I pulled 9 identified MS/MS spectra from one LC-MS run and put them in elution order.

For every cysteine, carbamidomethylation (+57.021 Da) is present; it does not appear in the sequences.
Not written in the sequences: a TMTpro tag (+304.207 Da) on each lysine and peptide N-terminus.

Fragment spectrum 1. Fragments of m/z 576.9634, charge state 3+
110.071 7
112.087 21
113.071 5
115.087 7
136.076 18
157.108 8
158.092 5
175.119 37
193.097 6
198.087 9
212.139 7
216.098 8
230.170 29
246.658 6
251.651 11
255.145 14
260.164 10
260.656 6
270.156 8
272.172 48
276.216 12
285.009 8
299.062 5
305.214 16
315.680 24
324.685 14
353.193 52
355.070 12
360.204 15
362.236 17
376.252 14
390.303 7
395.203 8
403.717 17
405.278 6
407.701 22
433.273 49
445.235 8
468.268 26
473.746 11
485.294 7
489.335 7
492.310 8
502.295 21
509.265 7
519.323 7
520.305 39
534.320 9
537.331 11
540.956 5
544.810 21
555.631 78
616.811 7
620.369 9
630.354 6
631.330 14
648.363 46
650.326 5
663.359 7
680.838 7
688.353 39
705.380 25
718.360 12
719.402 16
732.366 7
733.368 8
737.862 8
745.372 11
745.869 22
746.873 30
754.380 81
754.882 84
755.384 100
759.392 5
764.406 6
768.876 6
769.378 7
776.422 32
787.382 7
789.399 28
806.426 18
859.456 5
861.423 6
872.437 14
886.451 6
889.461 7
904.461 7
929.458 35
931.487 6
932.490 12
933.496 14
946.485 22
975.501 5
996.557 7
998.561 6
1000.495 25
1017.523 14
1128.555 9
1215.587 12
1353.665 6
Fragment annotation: 175.119 is y1+ +R | 272.172 is y2+ +P | 485.294 is y4+ +GR | 324.685 is y5++ +Y | 705.380 is y6+ +G | 353.193 is y6++ | 806.426 is y7+ +T | 403.717 is y7++ | 362.236 is b1+ +G | 433.273 is b2+ +A | 520.305 is b3+ +S | 648.363 is b4+ +Q | 719.402 is b5+ +A | 776.422 is b6+ +G | 157.108 is y1-H2O+ | 158.092 is y1-NH3+ | 255.145 is y2-NH3+ | 468.268 is y4-NH3+ | 688.353 is y6-NH3+ | 789.399 is y7-NH3+ | 395.203 is y7-NH3++ | 889.461 is y8-CH4SO+ | 946.485 is y9-CH4SO+ | 1017.523 is y10-CH4SO+ | 502.295 is b3-H2O+ | 630.354 is b4-H2O+ | 631.330 is b4-NH3+ | 759.392 is b6-NH3+ | 859.456 is b7-CH4SO+ | 768.876 is b13-H2O++ | 769.378 is b13-NH3++ | 405.278 is a2+ | 492.310 is a3+ | 620.369 is a4+ | 555.631 is precursor-CH4SO+++ | 112.087 is R-NH3 immonium | 136.076 is Y immonium | 305.214 is whole tag
Best candidate: GASQAGM(+15.99)TGYGRPR
How sure: firm, 99%
Mods: oxidation on M7
Elemental formula: C65[13C]7H118N22[15N]2O23S
Theoretical neutral mass: 1727.8698 Da

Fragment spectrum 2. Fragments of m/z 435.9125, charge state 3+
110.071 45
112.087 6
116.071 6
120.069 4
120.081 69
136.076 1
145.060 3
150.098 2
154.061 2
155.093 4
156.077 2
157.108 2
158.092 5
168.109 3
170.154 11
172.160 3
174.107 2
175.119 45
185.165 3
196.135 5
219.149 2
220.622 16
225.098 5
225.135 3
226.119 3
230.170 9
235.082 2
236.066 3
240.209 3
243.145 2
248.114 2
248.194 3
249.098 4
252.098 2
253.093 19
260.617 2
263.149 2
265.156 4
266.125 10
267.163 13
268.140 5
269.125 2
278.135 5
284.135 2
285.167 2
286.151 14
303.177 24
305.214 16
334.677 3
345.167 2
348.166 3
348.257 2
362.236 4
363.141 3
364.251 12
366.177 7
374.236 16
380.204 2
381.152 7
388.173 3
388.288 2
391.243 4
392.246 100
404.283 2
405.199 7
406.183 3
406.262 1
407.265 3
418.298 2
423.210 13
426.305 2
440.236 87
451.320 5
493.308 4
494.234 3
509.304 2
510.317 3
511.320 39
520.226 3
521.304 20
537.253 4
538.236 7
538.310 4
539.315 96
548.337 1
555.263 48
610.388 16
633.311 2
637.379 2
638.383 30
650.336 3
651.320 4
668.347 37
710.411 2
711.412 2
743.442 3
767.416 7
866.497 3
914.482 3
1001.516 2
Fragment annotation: 175.119 is y1+ +R | 303.177 is y2+ +Q | 440.236 is y3+ +H | 220.622 is y3++ | 555.263 is y4+ +D | 278.135 is y4++ | 668.347 is y5+ +I | 334.677 is y5++ | 767.416 is y6+ +V | 914.482 is y7+ +F | 392.246 is b1+ +S | 539.315 is b2+ +F | 638.383 is b3+ +V | 866.497 is b5+ +ID | 157.108 is y1-H2O+ | 158.092 is y1-NH3+ | 285.167 is y2-H2O+ | 286.151 is y2-NH3+ | 423.210 is y3-NH3+ | 537.253 is y4-H2O+ | 538.236 is y4-NH3+ | 650.336 is y5-H2O+ | 651.320 is y5-NH3+ | 521.304 is b2-H2O+ | 364.251 is a1+ | 511.320 is a2+ | 610.388 is a3+ | 225.098 is internal DH-CO | 253.093 is internal DH | 266.125 is internal HQ | 366.177 is internal IDH | 381.152 is internal DHQ | 494.234 is internal IDHQ | 110.071 is H immonium | 112.087 is R-NH3 immonium | 120.081 is F immonium | 305.214 is whole tag
Best candidate: SFVIDHQR
How sure: firm, 99%
Mods: only the fixed ones
Elemental formula: C52[13C]7H93N15[15N]2O16
Theoretical neutral mass: 1304.7162 Da

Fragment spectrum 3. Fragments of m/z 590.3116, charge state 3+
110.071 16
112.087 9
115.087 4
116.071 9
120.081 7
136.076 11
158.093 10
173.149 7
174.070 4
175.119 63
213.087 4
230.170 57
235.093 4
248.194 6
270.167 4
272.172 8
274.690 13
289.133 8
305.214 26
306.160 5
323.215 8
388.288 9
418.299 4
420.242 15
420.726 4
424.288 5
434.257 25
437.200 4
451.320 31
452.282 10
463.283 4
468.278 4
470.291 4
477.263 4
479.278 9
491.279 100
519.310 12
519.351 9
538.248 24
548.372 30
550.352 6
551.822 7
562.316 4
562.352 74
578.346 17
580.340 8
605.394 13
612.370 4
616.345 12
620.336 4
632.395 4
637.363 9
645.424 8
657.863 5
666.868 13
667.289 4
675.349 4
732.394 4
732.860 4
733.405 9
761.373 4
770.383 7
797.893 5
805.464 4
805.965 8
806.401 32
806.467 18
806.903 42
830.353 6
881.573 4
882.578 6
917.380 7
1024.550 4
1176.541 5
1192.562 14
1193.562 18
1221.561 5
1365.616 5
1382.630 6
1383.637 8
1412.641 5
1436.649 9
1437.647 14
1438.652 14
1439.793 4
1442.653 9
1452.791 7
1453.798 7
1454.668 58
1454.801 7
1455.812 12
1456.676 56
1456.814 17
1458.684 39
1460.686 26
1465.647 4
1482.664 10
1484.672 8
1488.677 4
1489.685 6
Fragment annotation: 175.119 is y1+ +R | 306.160 is y2+ +M | 437.200 is y3+ +M | 538.248 is y4+ +T | 667.289 is y5+ +E | 830.353 is y6+ +Y | 917.380 is y7+ +S | 675.349 is y8++ +K | 420.242 is b1+ +D | 470.291 is b3++ +KS | 551.822 is b4++ +Y | 616.345 is b5++ +E | 666.868 is b6++ +T | 732.394 is b7++ +M | 158.093 is y1-NH3+ | 289.133 is y2-NH3+ | 657.863 is b6-H2O++ | 112.087 is R-NH3 immonium | 136.076 is Y immonium | 305.214 is whole tag
Best candidate: DKSYETMMR
How sure: firm, 99%
Mods: only the fixed ones
Elemental formula: C63[13C]14H127N15[15N]4O23S2
Theoretical neutral mass: 1767.9145 Da

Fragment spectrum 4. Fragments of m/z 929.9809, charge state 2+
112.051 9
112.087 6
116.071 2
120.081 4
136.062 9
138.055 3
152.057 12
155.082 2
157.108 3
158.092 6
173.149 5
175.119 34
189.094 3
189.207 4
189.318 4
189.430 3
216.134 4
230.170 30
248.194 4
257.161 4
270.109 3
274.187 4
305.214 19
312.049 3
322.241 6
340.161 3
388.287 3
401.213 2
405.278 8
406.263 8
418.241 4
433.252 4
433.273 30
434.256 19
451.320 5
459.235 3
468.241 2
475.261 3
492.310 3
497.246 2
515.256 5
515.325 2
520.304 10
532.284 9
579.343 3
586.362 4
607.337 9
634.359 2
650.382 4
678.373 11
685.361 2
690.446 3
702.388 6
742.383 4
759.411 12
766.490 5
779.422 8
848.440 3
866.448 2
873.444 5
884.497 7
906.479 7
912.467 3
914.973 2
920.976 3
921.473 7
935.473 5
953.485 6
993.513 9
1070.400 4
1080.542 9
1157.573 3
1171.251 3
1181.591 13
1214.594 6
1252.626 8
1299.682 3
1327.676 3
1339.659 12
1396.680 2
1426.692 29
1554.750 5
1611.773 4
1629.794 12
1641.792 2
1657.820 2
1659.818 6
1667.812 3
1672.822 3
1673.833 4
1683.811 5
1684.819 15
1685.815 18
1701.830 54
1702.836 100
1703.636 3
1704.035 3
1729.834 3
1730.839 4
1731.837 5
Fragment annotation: 175.119 is y1+ +R | 274.187 is y2+ +V | 418.241 is y4+ +GS | 475.261 is y5+ +G | 532.284 is y6+ +G | 702.388 is y8+ +GL | 759.411 is y9+ +G | 906.479 is y10+ +F | 993.513 is y11+ +S | 1080.542 is y12+ +S | 1181.591 is y13+ +T | 1252.626 is y14+ +A | 1339.659 is y15+ +S | 1426.692 is y16+ +S | 433.273 is b1+ +Q | 520.304 is b2+ +S | 607.337 is b3+ +S | 678.373 is b4+ +A | 779.422 is b5+ +T | 866.448 is b6+ +S | 953.485 is b7+ +S | 1157.573 is b9+ +FG | 1214.594 is b10+ +G | 1327.676 is b11+ +L | 157.108 is y1-H2O+ | 158.092 is y1-NH3+ | 257.161 is y2-NH3+ | 401.213 is y4-NH3+ | 515.256 is y6-NH3+ | 685.361 is y8-NH3+ | 742.383 is y9-NH3+ | 848.440 is b6-H2O+ | 935.473 is b7-H2O+ | 1667.812 is b16-NH3+ | 405.278 is a1+ | 492.310 is a2+ | 579.343 is a3+ | 650.382 is a4+ | 1299.682 is a11+ | 920.976 is precursor-H2O++ | 921.473 is precursor-NH3++ | 112.087 is R-NH3 immonium | 120.081 is F immonium | 305.214 is whole tag
Best candidate: QSSATSSFGGLGGGSVR
How sure: firm, 99%
Mods: only the fixed ones
Elemental formula: C71[13C]7H128N22[15N]2O28
Theoretical neutral mass: 1857.9505 Da

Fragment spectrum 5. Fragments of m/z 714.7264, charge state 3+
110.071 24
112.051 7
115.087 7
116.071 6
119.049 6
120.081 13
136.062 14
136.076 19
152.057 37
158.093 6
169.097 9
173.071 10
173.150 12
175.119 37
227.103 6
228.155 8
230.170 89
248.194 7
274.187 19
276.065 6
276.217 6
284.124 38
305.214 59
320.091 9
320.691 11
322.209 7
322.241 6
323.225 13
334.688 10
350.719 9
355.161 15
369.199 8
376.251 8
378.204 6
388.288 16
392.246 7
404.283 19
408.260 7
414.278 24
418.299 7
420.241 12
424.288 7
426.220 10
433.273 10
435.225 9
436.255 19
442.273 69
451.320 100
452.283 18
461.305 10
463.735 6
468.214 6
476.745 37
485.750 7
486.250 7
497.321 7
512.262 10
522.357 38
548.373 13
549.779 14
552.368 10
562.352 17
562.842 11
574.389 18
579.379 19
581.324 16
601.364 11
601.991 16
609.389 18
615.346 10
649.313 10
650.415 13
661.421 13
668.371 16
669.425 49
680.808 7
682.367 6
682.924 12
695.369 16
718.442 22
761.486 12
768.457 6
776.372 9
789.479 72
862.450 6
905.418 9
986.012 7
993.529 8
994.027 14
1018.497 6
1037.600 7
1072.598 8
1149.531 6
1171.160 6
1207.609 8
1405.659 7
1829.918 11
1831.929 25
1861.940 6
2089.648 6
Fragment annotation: 175.119 is y1+ +R | 274.187 is y2+ +V | 776.372 is y6+ | 905.418 is y7+ +E | 1018.497 is y8+ +L | 1149.531 is y9+ +M | 1405.659 is y11+ +QQ | 497.321 is b3++ +KQQ | 562.842 is b4++ +M | 158.093 is y1-NH3+ | 424.288 is b2-H2O++ | 305.214 is whole tag
Best candidate: KQQMLENQMEVR
How sure: good, 90%
Mods: only the fixed ones
Elemental formula: C78[13C]14H158N22[15N]4O27S2
Theoretical neutral mass: 2141.1582 Da
Apparently also in the isolation window: VGLSGAPADACSTAQK (3+, m/z 714.39): 451.320 is y1+ | 461.305 is b2+ | 574.389 is b3+ | 579.379 is y2+ | 650.415 is y3+ | 661.421 is b4+ | 718.442 is b5+ | 789.479 is b6+ | 1072.598 is b9+

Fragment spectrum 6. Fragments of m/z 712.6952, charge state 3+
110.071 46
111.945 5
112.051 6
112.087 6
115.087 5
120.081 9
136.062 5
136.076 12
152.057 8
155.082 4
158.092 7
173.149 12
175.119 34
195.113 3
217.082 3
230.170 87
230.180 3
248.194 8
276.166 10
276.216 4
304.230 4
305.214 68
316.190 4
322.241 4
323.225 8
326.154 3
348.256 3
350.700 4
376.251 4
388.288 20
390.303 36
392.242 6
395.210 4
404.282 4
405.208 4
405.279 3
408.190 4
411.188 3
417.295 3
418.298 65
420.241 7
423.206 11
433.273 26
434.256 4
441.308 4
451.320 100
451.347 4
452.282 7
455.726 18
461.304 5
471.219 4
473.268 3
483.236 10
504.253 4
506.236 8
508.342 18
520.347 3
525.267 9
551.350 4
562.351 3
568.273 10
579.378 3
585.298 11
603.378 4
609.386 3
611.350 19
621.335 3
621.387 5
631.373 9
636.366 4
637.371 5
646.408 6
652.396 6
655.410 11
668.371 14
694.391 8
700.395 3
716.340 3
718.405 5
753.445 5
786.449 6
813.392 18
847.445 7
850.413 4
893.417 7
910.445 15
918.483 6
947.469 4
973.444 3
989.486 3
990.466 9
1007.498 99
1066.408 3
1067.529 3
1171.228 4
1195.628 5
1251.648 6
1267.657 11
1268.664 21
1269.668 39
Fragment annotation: 451.320 is y1+ +K | 508.342 is y2+ +G | 655.410 is y3+ +F | 786.449 is y4+ +M | 433.273 is b1+ +Q | 631.373 is b3+ +PT | 718.405 is b4+ +S | 847.445 is b5+ +E | 918.483 is b6+ +A | 700.395 is b4-H2O+ | 405.279 is a1+ | 603.378 is a3+ | 120.081 is F immonium | 305.214 is whole tag
Best candidate: QPTSEANCSAMFGK
How sure: firm, 99%
Mods: only the fixed ones
Elemental formula: C78[13C]14H148N20[15N]4O29S2
Theoretical neutral mass: 2135.0637 Da

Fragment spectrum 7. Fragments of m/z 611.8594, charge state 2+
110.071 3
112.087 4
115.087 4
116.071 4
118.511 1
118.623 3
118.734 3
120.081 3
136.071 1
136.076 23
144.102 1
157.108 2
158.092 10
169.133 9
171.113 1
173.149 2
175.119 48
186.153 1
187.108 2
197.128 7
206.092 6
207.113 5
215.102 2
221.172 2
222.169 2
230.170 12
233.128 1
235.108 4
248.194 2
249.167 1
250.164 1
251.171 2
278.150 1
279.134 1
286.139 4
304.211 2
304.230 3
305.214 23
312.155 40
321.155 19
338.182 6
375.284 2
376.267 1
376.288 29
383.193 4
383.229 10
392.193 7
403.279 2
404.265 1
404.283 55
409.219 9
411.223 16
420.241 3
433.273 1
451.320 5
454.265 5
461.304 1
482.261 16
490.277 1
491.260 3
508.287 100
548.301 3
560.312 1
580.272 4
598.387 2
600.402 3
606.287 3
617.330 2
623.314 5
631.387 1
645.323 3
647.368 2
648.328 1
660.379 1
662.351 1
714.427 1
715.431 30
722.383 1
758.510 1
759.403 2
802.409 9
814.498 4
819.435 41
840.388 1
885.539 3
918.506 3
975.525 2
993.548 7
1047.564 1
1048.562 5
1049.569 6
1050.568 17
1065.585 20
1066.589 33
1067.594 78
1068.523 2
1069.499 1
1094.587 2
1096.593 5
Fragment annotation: 175.119 is y1+ +R | 338.182 is y2+ +Y | 409.219 is y3+ +A | 508.287 is y4+ +V | 623.314 is y5+ +D | 722.383 is y6+ +V | 819.435 is y7+ +P | 404.283 is b1+ +V | 600.402 is b3+ +PV | 715.431 is b4+ +D | 814.498 is b5+ +V | 885.539 is b6+ +A | 157.108 is y1-H2O+ | 158.092 is y1-NH3+ | 321.155 is y2-NH3+ | 392.193 is y3-NH3+ | 490.277 is y4-H2O+ | 491.260 is y4-NH3+ | 606.287 is y5-NH3+ | 802.409 is y7-NH3+ | 376.288 is a1+ | 169.133 is internal PV-CO | 171.113 is internal VA | 187.108 is internal VD-CO | 197.128 is internal PV | 207.113 is internal AY-CO | 215.102 is internal VD | 235.108 is internal AY | 286.139 is internal DVA | 312.155 is internal PVD | 411.223 is internal PVDV | 482.261 is internal PVDVA | 645.323 is internal PVDVAY | 112.087 is R-NH3 immonium | 136.076 is Y immonium | 305.214 is whole tag
Best candidate: VPVDVAYR
How sure: firm, 99%
Mods: only the fixed ones
Elemental formula: C50[13C]7H92N12[15N]2O15
Theoretical neutral mass: 1221.7042 Da

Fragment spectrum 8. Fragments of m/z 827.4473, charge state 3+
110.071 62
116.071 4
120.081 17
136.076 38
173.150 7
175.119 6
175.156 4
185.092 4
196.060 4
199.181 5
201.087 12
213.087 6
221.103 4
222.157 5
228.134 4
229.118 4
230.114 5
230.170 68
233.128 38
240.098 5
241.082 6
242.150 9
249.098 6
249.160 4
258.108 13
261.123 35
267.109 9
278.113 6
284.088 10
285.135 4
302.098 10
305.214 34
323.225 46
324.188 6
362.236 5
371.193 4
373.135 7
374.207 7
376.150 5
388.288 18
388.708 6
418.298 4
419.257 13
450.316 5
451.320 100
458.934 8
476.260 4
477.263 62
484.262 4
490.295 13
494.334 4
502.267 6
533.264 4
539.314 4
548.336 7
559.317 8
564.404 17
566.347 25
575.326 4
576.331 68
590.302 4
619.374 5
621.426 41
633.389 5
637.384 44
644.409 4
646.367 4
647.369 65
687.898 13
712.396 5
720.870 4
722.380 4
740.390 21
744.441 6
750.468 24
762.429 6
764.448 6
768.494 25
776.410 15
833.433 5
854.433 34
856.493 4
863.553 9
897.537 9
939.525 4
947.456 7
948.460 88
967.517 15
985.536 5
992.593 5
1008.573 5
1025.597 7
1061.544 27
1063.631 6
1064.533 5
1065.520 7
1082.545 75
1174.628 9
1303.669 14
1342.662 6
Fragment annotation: 451.320 is y1+ +K | 564.404 is y2+ +I | 621.426 is y3+ +G | 768.494 is y4+ +F | 897.537 is y5+ +E | 1025.597 is y6+ +Q | 419.257 is b1+ +N | 490.295 is b2+ +A | 740.390 is b4+ +SY | 854.433 is b5+ +N | 967.517 is b6+ +L | 1082.545 is b7+ +D | 1342.662 is b9+ +PY | 1008.573 is y6-NH3+ | 559.317 is b3-H2O+ | 722.380 is b4-H2O+ | 1064.533 is b7-H2O+ | 1065.520 is b7-NH3+ | 712.396 is a4+ | 939.525 is a6+ | 371.193 is internal IQE | 374.207 is internal PYI | 376.150 is internal DPY | 502.267 is internal PYIQ | 120.081 is F immonium | 136.076 is Y immonium | 305.214 is whole tag
Best candidate: NASYNLDPYIQEFGIK
How sure: firm, 99%
Mods: only the fixed ones
Elemental formula: C102[13C]14H176N22[15N]4O33
Theoretical neutral mass: 2479.3244 Da

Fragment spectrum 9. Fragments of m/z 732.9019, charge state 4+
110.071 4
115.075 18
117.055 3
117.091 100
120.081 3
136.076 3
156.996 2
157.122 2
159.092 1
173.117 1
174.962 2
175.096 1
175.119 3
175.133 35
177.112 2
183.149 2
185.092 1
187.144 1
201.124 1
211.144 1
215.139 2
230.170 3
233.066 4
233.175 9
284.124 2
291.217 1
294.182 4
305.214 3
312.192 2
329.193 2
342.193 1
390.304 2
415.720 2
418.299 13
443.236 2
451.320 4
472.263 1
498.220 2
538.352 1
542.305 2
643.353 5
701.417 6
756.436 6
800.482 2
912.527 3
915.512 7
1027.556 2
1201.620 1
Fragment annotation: 175.119 is y1+ +R | 329.193 is y3+ +GP | 443.236 is y4+ +N | 542.305 is y5+ +V | 643.353 is y6+ +T | 756.436 is y7+ +L | 912.527 is y9+ +GV | 1027.556 is y10+ +D | 1201.620 is y12+ +SS | 418.299 is b1+ +I | 701.417 is b4+ +PAD | 800.482 is b5+ +V | 915.512 is b6+ +D | 390.304 is a1+ | 284.124 is internal PAD | 294.182 is internal PLT-H2O | 312.192 is internal PLT | 498.220 is internal PADVD | 305.214 is whole tag
Best candidate: IPADVDPLTITSSLSSDGVLTVNGPR
How sure: firm, 99%
Mods: only the fixed ones
Elemental formula: C121[13C]7H215N31[15N]2O44
Theoretical neutral mass: 2927.5776 Da

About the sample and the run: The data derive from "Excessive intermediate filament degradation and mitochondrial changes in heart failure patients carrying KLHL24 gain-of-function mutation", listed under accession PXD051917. Species: Homo sapiens. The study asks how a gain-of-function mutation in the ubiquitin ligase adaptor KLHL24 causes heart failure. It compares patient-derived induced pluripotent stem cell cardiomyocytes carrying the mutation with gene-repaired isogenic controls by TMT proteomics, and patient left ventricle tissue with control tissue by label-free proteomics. Enzyme used for proteolysis: trypsin. Acquisition details: instrument Orbitrap Exploris 480, fragmentation HCD.